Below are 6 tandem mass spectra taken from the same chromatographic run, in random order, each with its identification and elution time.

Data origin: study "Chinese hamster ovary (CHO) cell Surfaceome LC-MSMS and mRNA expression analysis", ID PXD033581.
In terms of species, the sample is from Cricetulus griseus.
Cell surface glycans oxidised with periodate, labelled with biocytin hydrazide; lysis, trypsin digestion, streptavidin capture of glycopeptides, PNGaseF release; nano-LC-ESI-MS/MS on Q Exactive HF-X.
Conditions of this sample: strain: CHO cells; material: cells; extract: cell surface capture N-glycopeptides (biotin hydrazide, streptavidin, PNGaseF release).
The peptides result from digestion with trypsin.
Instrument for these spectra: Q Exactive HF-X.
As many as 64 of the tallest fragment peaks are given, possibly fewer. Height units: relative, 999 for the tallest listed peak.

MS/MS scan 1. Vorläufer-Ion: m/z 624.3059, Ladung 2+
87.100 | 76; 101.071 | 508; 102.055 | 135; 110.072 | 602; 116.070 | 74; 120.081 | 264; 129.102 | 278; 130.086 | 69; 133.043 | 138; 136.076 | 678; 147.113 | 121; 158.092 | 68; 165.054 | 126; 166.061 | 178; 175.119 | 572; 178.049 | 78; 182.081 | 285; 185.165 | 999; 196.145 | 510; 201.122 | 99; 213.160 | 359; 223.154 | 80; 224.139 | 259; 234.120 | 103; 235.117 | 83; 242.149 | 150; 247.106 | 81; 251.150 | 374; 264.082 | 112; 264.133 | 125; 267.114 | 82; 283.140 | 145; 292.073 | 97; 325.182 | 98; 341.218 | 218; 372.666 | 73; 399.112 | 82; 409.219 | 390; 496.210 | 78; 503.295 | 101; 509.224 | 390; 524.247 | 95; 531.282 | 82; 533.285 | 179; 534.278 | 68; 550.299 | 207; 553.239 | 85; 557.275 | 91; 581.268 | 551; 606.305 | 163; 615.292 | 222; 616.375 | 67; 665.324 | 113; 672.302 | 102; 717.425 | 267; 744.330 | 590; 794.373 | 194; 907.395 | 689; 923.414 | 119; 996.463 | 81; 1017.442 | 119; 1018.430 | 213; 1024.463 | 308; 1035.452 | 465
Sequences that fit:
* VIQYYGN[+0.9840]FSR 99%
Peak identities:
87.100 | 76 unknown; 101.071 | 508 immonium Q; 102.055 | 135 unknown; 110.072 | 602 unknown; 116.070 | 74 unknown; 120.081 | 264 immonium F; 129.102 | 278 unknown; 130.086 | 69 unknown; 133.043 | 138 unknown; 136.076 | 678 immonium Y; 147.113 | 121 unknown; 158.092 | 68 y1-NH3; 165.054 | 126 unknown; 166.061 | 178 unknown; 175.119 | 572 y1; 178.049 | 78 unknown; 182.081 | 285 unknown; 185.165 | 999 a2; 196.145 | 510 unknown; 201.122 | 99 unknown; 213.160 | 359 b2; 223.154 | 80 unknown; 224.139 | 259 unknown; 234.120 | 103 unknown; 235.117 | 83 unknown; 242.149 | 150 int IQ; 247.106 | 81 unknown; 251.150 | 374 unknown; 264.082 | 112 unknown; 264.133 | 125 unknown; 267.114 | 82 unknown; 283.140 | 145 unknown; 292.073 | 97 unknown; 325.182 | 98 unknown; 341.218 | 218 b3; 372.666 | 73 y6²⁺; 399.112 | 82 unknown; 409.219 | 390 y3; 496.210 | 78 unknown; 503.295 | 101 unknown; 509.224 | 390 y8-H2O²⁺; 524.247 | 95 y4; 531.282 | 82 unknown; 533.285 | 179 unknown; 534.278 | 68 unknown; 550.299 | 207 unknown; 553.239 | 85 unknown; 557.275 | 91 unknown; 581.268 | 551 y5; 606.305 | 163 unknown; 615.292 | 222 unknown; 616.375 | 67 unknown; 665.324 | 113 unknown; 672.302 | 102 unknown; 717.425 | 267 unknown; 744.330 | 590 y6; 794.373 | 194 unknown; 907.395 | 689 y7; 923.414 | 119 unknown; 996.463 | 81 unknown; 1017.442 | 119 y8-H2O; 1018.430 | 213 y8-NH3; 1024.463 | 308 unknown; 1035.452 | 465 y8
Retention time: 50.9 min

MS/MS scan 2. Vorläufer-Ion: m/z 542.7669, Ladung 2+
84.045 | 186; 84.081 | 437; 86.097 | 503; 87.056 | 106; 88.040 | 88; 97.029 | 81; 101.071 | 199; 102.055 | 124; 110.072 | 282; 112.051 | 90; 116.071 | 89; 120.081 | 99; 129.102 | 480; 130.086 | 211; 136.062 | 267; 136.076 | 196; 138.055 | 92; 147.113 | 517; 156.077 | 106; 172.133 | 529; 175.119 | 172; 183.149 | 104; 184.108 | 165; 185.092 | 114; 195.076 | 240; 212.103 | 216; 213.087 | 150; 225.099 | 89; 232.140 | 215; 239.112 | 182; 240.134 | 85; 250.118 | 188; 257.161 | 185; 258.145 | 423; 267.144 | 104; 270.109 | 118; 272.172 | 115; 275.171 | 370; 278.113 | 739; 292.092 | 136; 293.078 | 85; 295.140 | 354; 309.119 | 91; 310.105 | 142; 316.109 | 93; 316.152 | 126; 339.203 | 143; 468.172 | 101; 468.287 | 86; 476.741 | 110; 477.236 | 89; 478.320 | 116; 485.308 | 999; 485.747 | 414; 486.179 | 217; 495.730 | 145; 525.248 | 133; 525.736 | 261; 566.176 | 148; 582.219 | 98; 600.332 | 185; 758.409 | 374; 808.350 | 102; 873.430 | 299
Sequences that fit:
* NPN[+0.9840]GTDPIQK 99%
Peak identities:
84.045 | 186 immonium Q-NH3; 84.081 | 437 immonium K-NH3; 86.097 | 503 immonium L/I; 87.056 | 106 a1; 88.040 | 88 immonium D; 97.029 | 81 unknown; 101.071 | 199 immonium Q; 102.055 | 124 unknown; 110.072 | 282 unknown; 112.051 | 90 unknown; 116.071 | 89 unknown; 120.081 | 99 unknown; 129.102 | 480 y1-H2O; 130.086 | 211 y1-NH3; 136.062 | 267 unknown; 136.076 | 196 unknown; 138.055 | 92 unknown; 147.113 | 517 y1; 156.077 | 106 unknown; 172.133 | 529 unknown; 175.119 | 172 unknown; 183.149 | 104 unknown; 184.108 | 165 a2; 185.092 | 114 int PN[+0.9840]-CO; 195.076 | 240 b2-NH3; 212.103 | 216 b2; 213.087 | 150 int PN[+0.9840]; 225.099 | 89 unknown; 232.140 | 215 unknown; 239.112 | 182 unknown; 240.134 | 85 unknown; 250.118 | 188 unknown; 257.161 | 185 y2-H2O; 258.145 | 423 y2-NH3; 267.144 | 104 unknown; 270.109 | 118 int PN[+0.9840]G; 272.172 | 115 unknown; 275.171 | 370 y2; 278.113 | 739 unknown; 292.092 | 136 unknown; 293.078 | 85 unknown; 295.140 | 354 unknown; 309.119 | 91 b3-H2O; 310.105 | 142 b3-NH3; 316.109 | 93 unknown; 316.152 | 126 unknown; 339.203 | 143 int PIQ; 468.172 | 101 b5-NH3; 468.287 | 86 unknown; 476.741 | 110 y9-H2O²⁺; 477.236 | 89 y9-NH3²⁺; 478.320 | 116 unknown; 485.308 | 999 y4; 485.747 | 414 y9²⁺; 486.179 | 217 unknown; 495.730 | 145 unknown; 525.248 | 133 unknown; 525.736 | 261 unknown; 566.176 | 148 unknown; 582.219 | 98 b6-H2O; 600.332 | 185 y5; 758.409 | 374 y7; 808.350 | 102 unknown; 873.430 | 299 y8
Retention time: 27.0 min

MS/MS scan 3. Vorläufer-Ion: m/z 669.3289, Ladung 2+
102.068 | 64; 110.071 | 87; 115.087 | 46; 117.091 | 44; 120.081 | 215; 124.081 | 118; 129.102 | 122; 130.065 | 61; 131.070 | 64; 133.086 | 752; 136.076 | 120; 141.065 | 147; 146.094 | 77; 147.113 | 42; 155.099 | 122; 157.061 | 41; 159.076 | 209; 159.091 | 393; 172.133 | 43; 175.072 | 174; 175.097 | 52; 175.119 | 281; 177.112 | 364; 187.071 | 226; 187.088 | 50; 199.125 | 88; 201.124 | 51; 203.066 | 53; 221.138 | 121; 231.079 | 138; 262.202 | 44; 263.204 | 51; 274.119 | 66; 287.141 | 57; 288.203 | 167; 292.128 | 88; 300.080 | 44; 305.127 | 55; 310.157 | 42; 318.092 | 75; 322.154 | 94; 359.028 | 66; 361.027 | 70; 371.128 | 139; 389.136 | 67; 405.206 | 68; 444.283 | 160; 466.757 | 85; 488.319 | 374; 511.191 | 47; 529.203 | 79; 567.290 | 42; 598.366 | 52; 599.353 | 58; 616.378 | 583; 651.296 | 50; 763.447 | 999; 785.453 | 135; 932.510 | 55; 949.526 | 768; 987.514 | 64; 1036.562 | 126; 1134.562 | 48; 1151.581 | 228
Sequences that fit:
* AN[+0.9840]N[+0.9840]SWFQSILR 98%
Peak identities:
102.068 | 64 unknown; 110.071 | 87 unknown; 115.087 | 46 unknown; 117.091 | 44 unknown; 120.081 | 215 immonium F; 124.081 | 118 unknown; 129.102 | 122 unknown; 130.065 | 61 unknown; 131.070 | 64 unknown; 133.086 | 752 unknown; 136.076 | 120 unknown; 141.065 | 147 unknown; 146.094 | 77 unknown; 147.113 | 42 unknown; 155.099 | 122 unknown; 157.061 | 41 unknown; 159.076 | 209 a2; 159.091 | 393 immonium W; 172.133 | 43 unknown; 175.072 | 174 int N[+0.9840]S-CO; 175.097 | 52 unknown; 175.119 | 281 y1; 177.112 | 364 unknown; 187.071 | 226 b2; 187.088 | 50 unknown; 199.125 | 88 unknown; 201.124 | 51 int SI; 203.066 | 53 int N[+0.9840]S; 221.138 | 121 unknown; 231.079 | 138 unknown; 262.202 | 44 unknown; 263.204 | 51 unknown; 274.119 | 66 int SW; 287.141 | 57 unknown; 288.203 | 167 y2; 292.128 | 88 unknown; 300.080 | 44 int N[+0.9840]N[+0.9840]S-H2O; 305.127 | 55 unknown; 310.157 | 42 unknown; 318.092 | 75 int N[+0.9840]N[+0.9840]S; 322.154 | 94 unknown; 359.028 | 66 unknown; 361.027 | 70 unknown; 371.128 | 139 unknown; 389.136 | 67 b4; 405.206 | 68 unknown; 444.283 | 160 unknown; 466.757 | 85 y7-NH3²⁺; 488.319 | 374 y4; 511.191 | 47 unknown; 529.203 | 79 unknown; 567.290 | 42 y9-H2O²⁺; 598.366 | 52 y5-H2O; 599.353 | 58 y5-NH3; 616.378 | 583 y5; 651.296 | 50 unknown; 763.447 | 999 y6; 785.453 | 135 unknown; 932.510 | 55 y7-NH3; 949.526 | 768 y7; 987.514 | 64 unknown; 1036.562 | 126 y8; 1134.562 | 48 y9-NH3; 1151.581 | 228 y9
Retention time: 74.9 min

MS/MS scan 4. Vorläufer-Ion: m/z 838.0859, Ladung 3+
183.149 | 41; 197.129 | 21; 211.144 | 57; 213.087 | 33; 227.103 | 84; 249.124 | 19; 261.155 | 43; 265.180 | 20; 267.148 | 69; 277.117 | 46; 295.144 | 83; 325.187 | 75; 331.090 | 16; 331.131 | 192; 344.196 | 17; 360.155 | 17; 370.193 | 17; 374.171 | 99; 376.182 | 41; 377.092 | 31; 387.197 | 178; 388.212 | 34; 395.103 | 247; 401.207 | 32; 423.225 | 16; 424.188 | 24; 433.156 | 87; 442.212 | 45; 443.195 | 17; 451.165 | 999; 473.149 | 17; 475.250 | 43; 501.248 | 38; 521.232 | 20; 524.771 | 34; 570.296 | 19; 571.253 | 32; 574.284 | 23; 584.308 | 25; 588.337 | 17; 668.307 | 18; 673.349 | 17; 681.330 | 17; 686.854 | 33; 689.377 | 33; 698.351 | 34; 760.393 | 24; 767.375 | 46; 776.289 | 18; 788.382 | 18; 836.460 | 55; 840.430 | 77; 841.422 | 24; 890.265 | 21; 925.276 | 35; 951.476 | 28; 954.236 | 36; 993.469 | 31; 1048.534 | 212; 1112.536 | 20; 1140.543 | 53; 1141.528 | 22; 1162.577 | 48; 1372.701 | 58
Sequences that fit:
* FFFEPVPEFPLNPN[+0.9840]FTIVDNK 99%
Peak identities:
183.149 | 41 unknown; 197.129 | 21 unknown; 211.144 | 57 unknown; 213.087 | 33 unknown; 227.103 | 84 unknown; 249.124 | 19 unknown; 261.155 | 43 y2; 265.180 | 20 unknown; 267.148 | 69 a2; 277.117 | 46 unknown; 295.144 | 83 b2; 325.187 | 75 int PLN; 331.090 | 16 unknown; 331.131 | 192 unknown; 344.196 | 17 unknown; 360.155 | 17 int PN[+0.9840]F; 370.193 | 17 unknown; 374.171 | 99 int FEP; 376.182 | 41 y3; 377.092 | 31 unknown; 387.197 | 178 unknown; 388.212 | 34 unknown; 395.103 | 247 unknown; 401.207 | 32 unknown; 423.225 | 16 int EPVP; 424.188 | 24 int FFE; 433.156 | 87 unknown; 442.212 | 45 b3; 443.195 | 17 unknown; 451.165 | 999 unknown; 473.149 | 17 unknown; 475.250 | 43 y4; 501.248 | 38 unknown; 521.232 | 20 unknown; 524.771 | 34 y9²⁺; 570.296 | 19 int PVPEF; 571.253 | 32 b4; 574.284 | 23 int PN[+0.9840]FTI; 584.308 | 25 int PEFPL; 588.337 | 17 y5; 668.307 | 18 b5; 673.349 | 17 unknown; 681.330 | 17 unknown; 686.854 | 33 y12²⁺; 689.377 | 33 y6; 698.351 | 34 int PEFPLN; 760.393 | 24 y13²⁺; 767.375 | 46 b6; 776.289 | 18 unknown; 788.382 | 18 unknown; 836.460 | 55 y7; 840.430 | 77 unknown; 841.422 | 24 unknown; 890.265 | 21 unknown; 925.276 | 35 unknown; 951.476 | 28 y8; 954.236 | 36 unknown; 993.469 | 31 b8; 1048.534 | 212 y9; 1112.536 | 20 a9; 1140.543 | 53 b9; 1141.528 | 22 unknown; 1162.577 | 48 y10; 1372.701 | 58 y12
Retention time: 87.4 min

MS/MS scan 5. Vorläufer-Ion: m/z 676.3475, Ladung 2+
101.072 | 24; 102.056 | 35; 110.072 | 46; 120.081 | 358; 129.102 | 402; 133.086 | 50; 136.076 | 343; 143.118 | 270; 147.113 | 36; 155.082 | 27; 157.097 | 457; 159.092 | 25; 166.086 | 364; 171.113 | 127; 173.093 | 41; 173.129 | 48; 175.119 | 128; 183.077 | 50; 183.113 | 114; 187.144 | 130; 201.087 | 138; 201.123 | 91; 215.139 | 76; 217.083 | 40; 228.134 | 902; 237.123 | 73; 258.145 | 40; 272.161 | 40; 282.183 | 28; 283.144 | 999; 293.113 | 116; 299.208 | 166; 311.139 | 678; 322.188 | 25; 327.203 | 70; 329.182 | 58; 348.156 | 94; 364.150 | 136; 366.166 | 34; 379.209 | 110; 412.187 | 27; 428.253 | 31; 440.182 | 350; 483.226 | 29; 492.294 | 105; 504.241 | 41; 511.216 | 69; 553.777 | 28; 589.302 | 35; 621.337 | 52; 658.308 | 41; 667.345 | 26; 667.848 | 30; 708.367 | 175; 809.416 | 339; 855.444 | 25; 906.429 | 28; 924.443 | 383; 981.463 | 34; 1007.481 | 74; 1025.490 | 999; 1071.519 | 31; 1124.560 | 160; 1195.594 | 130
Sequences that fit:
* GVAVTN[+0.9840]TSELGFR 99%
Peak identities:
101.072 | 24 unknown; 102.056 | 35 immonium E; 110.072 | 46 unknown; 120.081 | 358 immonium F; 129.102 | 402 a2; 133.086 | 50 unknown; 136.076 | 343 unknown; 143.118 | 270 int VA-CO; 147.113 | 36 unknown; 155.082 | 27 unknown; 157.097 | 457 b2; 159.092 | 25 unknown; 166.086 | 364 unknown; 171.113 | 127 int VA; 173.093 | 41 unknown; 173.129 | 48 int VT-CO; 175.119 | 128 y1; 183.077 | 50 unknown; 183.113 | 114 int VT-H2O; 187.144 | 130 unknown; 201.087 | 138 unknown; 201.123 | 91 int VT; 215.139 | 76 unknown; 217.083 | 40 int TN[+0.9840]; 228.134 | 902 b3; 237.123 | 73 unknown; 258.145 | 40 unknown; 272.161 | 40 int AVT; 282.183 | 28 unknown; 283.144 | 999 unknown; 293.113 | 116 unknown; 299.208 | 166 a4; 311.139 | 678 unknown; 322.188 | 25 y2; 327.203 | 70 b4; 329.182 | 58 unknown; 348.156 | 94 unknown; 364.150 | 136 unknown; 366.166 | 34 unknown; 379.209 | 110 y3; 412.187 | 27 unknown; 428.253 | 31 b5; 440.182 | 350 unknown; 483.226 | 29 unknown; 492.294 | 105 y4; 504.241 | 41 y9-H2O²⁺; 511.216 | 69 unknown; 553.777 | 28 y10-H2O²⁺; 589.302 | 35 y11-H2O²⁺; 621.337 | 52 y5; 658.308 | 41 unknown; 667.345 | 26 parent-H2O²⁺; 667.848 | 30 parent-H2O²⁺ isotope; 708.367 | 175 y6; 809.416 | 339 y7; 855.444 | 25 unknown; 906.429 | 28 y8-H2O; 924.443 | 383 y8; 981.463 | 34 unknown; 1007.481 | 74 y9-H2O; 1025.490 | 999 y9; 1071.519 | 31 unknown; 1124.560 | 160 y10; 1195.594 | 130 y11
Retention time: 53.7 min

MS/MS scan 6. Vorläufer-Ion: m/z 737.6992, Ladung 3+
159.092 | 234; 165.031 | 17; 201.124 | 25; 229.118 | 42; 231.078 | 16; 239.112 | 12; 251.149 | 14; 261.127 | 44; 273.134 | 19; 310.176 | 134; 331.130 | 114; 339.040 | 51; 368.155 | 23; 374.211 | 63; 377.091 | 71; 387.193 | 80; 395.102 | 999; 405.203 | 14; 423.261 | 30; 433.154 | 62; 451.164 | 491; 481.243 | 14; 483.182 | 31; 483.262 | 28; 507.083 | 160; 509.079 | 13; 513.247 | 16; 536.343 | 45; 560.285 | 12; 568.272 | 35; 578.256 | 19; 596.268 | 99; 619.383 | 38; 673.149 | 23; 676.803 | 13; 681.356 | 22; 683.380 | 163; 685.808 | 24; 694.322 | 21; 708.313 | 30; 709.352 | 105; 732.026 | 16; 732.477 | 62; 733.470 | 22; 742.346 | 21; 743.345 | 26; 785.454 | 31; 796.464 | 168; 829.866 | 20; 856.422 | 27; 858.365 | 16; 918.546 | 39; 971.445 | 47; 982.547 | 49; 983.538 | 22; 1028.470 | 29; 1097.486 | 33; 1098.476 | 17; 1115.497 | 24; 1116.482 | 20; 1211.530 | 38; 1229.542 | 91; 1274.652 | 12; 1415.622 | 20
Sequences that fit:
* IN[+0.9840]ETHIFN[+0.9840]GSNWIM[+15.9949]LIYK 98%
Peak identities:
159.092 | 234 immonium W; 165.031 | 17 unknown; 201.124 | 25 a2; 229.118 | 42 b2; 231.078 | 16 unknown; 239.112 | 12 unknown; 251.149 | 14 unknown; 261.127 | 44 unknown; 273.134 | 19 unknown; 310.176 | 134 y2; 331.130 | 114 unknown; 339.040 | 51 unknown; 368.155 | 23 int ETH; 374.211 | 63 int IM[+15.9949]L; 377.091 | 71 unknown; 387.193 | 80 unknown; 395.102 | 999 unknown; 405.203 | 14 unknown; 423.261 | 30 y3; 433.154 | 62 unknown; 451.164 | 491 unknown; 481.243 | 14 int ETHI; 483.182 | 31 int N[+0.9840]ETH; 483.262 | 28 y7-NH3²⁺; 507.083 | 160 unknown; 509.079 | 13 unknown; 513.247 | 16 int HIFN[+0.9840]; 536.343 | 45 y4; 560.285 | 12 unknown; 568.272 | 35 a5; 578.256 | 19 b5-H2O; 596.268 | 99 b5; 619.383 | 38 y5-CH4SO; 673.149 | 23 unknown; 676.803 | 13 unknown; 681.356 | 22 a6; 683.380 | 163 y5; 685.808 | 24 unknown; 694.322 | 21 unknown; 708.313 | 30 b12²⁺; 709.352 | 105 b6; 732.026 | 16 parent-NH3³⁺; 732.477 | 62 unknown; 733.470 | 22 unknown; 742.346 | 21 unknown; 743.345 | 26 unknown; 785.454 | 31 unknown; 796.464 | 168 y6; 829.866 | 20 b14-NH3²⁺; 856.422 | 27 b7; 858.365 | 16 unknown; 918.546 | 39 y7-CH4SO; 971.445 | 47 b8; 982.547 | 49 y7; 983.538 | 22 unknown; 1028.470 | 29 b9; 1097.486 | 33 b10-H2O; 1098.476 | 17 b10-NH3; 1115.497 | 24 b10; 1116.482 | 20 unknown; 1211.530 | 38 b11-H2O; 1229.542 | 91 b11; 1274.652 | 12 unknown; 1415.622 | 20 b12
Retention time: 82.4 min